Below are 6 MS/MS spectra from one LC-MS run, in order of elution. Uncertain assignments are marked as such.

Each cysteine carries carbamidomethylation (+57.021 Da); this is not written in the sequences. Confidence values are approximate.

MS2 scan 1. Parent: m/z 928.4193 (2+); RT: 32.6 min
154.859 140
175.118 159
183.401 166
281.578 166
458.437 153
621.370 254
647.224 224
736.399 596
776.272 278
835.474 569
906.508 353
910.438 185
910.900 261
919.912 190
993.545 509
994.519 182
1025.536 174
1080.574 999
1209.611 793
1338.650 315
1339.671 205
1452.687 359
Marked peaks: 175.118: y1 +R; 621.370: y5; 736.399: y6 +D; 835.474: y7 +V; 906.508: y8 +A; 993.545: y9 +S; 1080.574: y10 +S; 1209.611: y11 +E; 1338.650: y12 +E; 1452.687: y13 +N; 647.224: b7; 776.272: b8 +E; 919.912: parent-NH3 2+
Top hit: DSGGSNEESSAVDTFVVR
ID confidence: very high, 99%

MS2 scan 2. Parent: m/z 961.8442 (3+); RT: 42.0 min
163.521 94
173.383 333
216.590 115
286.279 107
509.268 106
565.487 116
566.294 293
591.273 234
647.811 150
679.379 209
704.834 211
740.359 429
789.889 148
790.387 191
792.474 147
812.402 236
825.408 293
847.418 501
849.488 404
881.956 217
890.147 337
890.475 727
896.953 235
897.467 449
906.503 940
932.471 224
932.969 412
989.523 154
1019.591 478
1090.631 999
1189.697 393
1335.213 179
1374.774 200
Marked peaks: 509.268: y5; 566.294: y6 +G; 849.488: y9 +GLL; 906.503: y10 +G; 1019.591: y11 +L; 1090.631: y12 +A; 1189.697: y13 +V; 1374.774: y15 +NA; 679.379: b6; 847.418: b17 2+; 896.953: b18 2+ +V; 932.471: b19 2+ +A; 932.969: b19 2+ iso1
Top hit: LTPPNRPGSAGM[Oxidation]AELNAVALGGLLGSFAGK selected as M+1
ID confidence: low, 50%
Alternatives: LTPPNRP[Oxidation]GSAGMAELNAVALGGLLGSFAGK selected as M+1 - very low, 35%; other - very low, 15%
Same sequence; the site is what is uncertain.

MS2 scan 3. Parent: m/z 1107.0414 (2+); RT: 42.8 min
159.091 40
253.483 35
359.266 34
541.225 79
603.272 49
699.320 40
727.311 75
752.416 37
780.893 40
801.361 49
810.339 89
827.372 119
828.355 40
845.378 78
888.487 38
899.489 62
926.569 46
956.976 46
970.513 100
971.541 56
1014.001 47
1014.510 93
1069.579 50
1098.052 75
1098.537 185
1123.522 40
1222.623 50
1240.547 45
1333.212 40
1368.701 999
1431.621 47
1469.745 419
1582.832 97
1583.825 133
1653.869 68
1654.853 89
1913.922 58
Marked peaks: 359.266: y3 +LVK; 752.416: y6 +TYE; 899.489: y7 +F; 970.513: y8 +A; 1069.579: y9 +V; 1368.701: y12 +PSD; 1469.745: y13 +T; 1582.832: y14 +L; 1653.869: y15 +A; 956.976: y18 2+ +N[Deamidated]GS; 1014.001: y19 2+ +N; 845.378: b8; 727.311: b7-NH3; 827.372: b8-H2O; 828.355: b8-NH3; 1098.537: parent-NH3 2+; 541.225: internal FTYE; 159.091: W immonium; 1014.510: y19 2+ iso1; 1583.825: y14 iso1
Top hit: WNN[Deamidated]GSALTPSDVAFTYELVK
ID confidence: high, 85%
Alternatives: WN[Deamidated]NGSALTPSDVAFTYELVK - very low, 5%

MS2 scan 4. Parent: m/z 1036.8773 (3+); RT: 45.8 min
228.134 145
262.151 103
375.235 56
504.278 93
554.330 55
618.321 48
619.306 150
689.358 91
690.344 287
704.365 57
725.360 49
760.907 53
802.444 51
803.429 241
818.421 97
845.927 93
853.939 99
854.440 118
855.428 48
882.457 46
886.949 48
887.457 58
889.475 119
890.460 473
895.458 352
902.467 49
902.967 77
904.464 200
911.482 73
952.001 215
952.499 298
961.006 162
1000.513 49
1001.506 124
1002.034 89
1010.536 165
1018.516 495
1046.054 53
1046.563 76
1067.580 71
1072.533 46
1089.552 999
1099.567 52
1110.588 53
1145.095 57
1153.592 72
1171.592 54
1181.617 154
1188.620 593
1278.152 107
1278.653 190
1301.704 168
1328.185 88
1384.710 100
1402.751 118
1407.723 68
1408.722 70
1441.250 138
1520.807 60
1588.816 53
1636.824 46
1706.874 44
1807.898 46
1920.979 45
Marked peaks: 262.151: y2 +SR; 375.235: y3 +I; 504.278: y4 +Q[Deamidated]; 619.306: y5 +D; 690.344: y6 +A; 803.429: y7 +I; 890.460: y8 +S; 1018.516: y9 +Q; 1089.552: y10 +A; 1188.620: y11 +V; 1301.704: y12 +L; 1402.751: y13 +T; 1588.816: y15 +DA; 1099.567: y20 2+; 1278.152: y23 2+ +EEV; 1384.710: y25 2+ +NV; 1441.250: y26 2+ +L; 228.134: b2 +VQ; 554.330: b5 +LNV; 911.482: b8 +EEV; 1067.580: b9 +R; 1181.617: b10 +N; 1407.723: b12 +PE; 704.365: b12 2+; 1520.807: b13 +L; 760.907: b13 2+; 818.421: b14 2+ +D; 1706.874: b15 +A; 853.939: b15 2+; 904.464: b16 2+ +T; 961.006: b17 2+ +L; 1010.536: b18 2+ +V; 1046.054: b19 2+ +A; 1153.592: b21 2+ +QS; 1000.513: y9-H2O; 1072.533: y10-NH3; 1171.592: y11-NH3; 895.458: b16-H2O 2+; 952.001: b17-H2O 2+; 952.499: b17-NH3 2+; 1002.034: b18-NH3 2+; 1145.095: b21-NH3 2+; 854.440: b15 2+ iso1; 1046.563: b19 2+ iso1; 1278.653: y23 2+ iso1; 1408.722: b12 iso1
Top hit: VQLNVEEVRNPELDATLVAQSIADQ[Deamidated]ISR
ID confidence: very high, 99%

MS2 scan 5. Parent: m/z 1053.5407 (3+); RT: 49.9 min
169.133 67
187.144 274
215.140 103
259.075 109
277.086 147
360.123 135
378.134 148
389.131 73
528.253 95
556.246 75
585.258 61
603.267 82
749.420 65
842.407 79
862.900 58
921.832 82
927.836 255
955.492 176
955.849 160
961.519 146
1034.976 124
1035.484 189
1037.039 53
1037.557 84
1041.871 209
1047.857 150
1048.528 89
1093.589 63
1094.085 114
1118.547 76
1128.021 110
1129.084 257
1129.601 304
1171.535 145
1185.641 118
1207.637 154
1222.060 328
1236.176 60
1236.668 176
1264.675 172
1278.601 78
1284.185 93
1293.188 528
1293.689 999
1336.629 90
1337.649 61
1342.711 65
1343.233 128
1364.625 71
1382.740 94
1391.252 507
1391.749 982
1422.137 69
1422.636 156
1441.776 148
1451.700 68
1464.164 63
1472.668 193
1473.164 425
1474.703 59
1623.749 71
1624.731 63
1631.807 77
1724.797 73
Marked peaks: 749.420: y6; 1207.637: y10; 1631.807: y14; 1037.039: y18 2+; 1093.589: y19 2+ +L; 1185.641: y21 2+ +IA; 1236.176: y22 2+ +T; 1264.675: y23 2+ +G; 1293.188: y24 2+ +G; 1342.711: y25 2+ +V; 1391.252: y26 2+ +P; 927.836: y26 3+; 1441.776: y27 2+ +T; 961.519: y27 3+; 277.086: b2 +EM[Oxidation]; 378.134: b3 +T; 1284.185: y24-H2O 2+; 1382.740: y26-NH3 2+; 259.075: b2-H2O; 360.123: b3-H2O; 556.246: b5-H2O; 1094.085: y19 2+ iso1; 1293.689: y24 2+ iso1; 1391.749: y26 2+ iso1
Top hit: EM[Oxidation]TPVGGTIALTNIIGTHEPFVDQFDVLK
ID confidence: high, 90%

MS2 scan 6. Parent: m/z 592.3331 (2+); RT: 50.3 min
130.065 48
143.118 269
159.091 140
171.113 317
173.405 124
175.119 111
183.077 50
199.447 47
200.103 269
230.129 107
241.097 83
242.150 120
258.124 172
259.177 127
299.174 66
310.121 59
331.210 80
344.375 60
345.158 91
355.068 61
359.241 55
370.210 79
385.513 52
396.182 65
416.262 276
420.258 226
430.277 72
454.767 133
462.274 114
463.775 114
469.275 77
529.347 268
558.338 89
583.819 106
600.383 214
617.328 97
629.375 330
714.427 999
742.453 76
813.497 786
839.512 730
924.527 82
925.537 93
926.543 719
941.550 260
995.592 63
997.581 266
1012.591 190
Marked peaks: 175.119: y1 +R; 331.210: y3 +GV; 430.277: y4 +V; 558.338: y5 +Q; 629.375: y6 +A; 742.453: y7 +I; 839.512: y8 +P; 420.258: y8 2+; 926.543: y9 +S; 463.775: y9 2+; 997.581: y10 +A; 258.124: b2 +WA; 345.158: b3 +S; 454.767: y9-H2O 2+; 230.129: a2; 583.819: parent-NH3 2+; 299.174: internal AQV; 159.091: W immonium
Top hit: WASPIAQVGVR
ID confidence: very high, 99%

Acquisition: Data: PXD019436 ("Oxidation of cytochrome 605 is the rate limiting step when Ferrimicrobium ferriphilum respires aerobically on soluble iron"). Material from Ferrimicrobium acidiphilum DSM 19497 was analysed. Recorded for this sample: strain: DSM 19497; material: cells. For digestion, trypsin was used. Instrument: Orbitrap Fusion; fragmentation: HCD.